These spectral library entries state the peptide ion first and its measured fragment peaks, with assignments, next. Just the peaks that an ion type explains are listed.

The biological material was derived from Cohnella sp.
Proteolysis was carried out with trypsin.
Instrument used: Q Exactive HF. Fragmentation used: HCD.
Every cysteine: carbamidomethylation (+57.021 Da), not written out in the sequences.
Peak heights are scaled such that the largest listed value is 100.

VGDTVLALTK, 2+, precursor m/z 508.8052
[129.103 100.00] <a2>
[130.087 31.33] <y1-NH3>
[147.113 48.02] <y1>
[157.097 39.88] <b2>
[248.160 15.14] <y2>
[272.125 13.83] <b3>
[361.246 16.80] <y3>
[432.281 19.94] <y4>
[545.370 35.52] <y5>
[644.433 23.92] <y6>
[745.478 23.83] <y7>
[860.508 28.08] <y8>
[899.525 12.70] <y9-H2O>
[917.533 80.93] <y9>
Posterior probability: 0.99